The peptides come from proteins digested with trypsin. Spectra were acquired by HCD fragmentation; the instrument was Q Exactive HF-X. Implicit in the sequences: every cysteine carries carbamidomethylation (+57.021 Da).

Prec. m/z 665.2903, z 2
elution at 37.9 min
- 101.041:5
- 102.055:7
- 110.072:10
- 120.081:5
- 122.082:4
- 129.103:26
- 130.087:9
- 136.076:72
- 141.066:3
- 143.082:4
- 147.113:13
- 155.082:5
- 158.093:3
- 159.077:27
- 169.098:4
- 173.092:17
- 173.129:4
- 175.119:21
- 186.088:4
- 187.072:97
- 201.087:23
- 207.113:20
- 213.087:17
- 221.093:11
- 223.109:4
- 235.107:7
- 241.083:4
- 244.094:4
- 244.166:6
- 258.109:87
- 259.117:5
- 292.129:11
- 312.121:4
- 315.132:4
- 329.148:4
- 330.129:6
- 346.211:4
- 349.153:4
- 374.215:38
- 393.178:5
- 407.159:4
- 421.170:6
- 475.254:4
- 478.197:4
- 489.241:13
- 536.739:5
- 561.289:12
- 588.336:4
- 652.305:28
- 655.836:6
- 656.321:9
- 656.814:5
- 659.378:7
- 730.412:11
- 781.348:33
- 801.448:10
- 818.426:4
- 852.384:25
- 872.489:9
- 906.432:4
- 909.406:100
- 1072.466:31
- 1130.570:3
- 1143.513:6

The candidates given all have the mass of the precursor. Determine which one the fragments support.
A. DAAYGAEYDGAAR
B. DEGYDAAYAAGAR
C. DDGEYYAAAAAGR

Final answer: A, DAAYGAEYDGAAR. Ion types: b and y; matched: 14 for A, 2 for B and 2 for C.

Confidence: 0.99
Matched peaks:
ion	m/z
Imm-E	102.055
Imm-Y	136.076
AA internal	143.082
y1-NH3	158.093
a2	159.077
AE-CO internal	173.092
y1	175.119
b2	187.072
AE internal	201.087
AY-CO internal	207.113
YG internal	221.093
AY internal	235.107
DGA internal	244.094
b3	258.109
AYG internal	292.129
DGAA internal	315.132
y4	374.215
a4	393.178
YDGA internal	407.159
b4	421.170
b5	478.197
y5	489.241
y10(2+)	536.739
y6	652.305
y7	781.348
y8	852.384
y9	909.406
y10	1072.466
y11	1143.513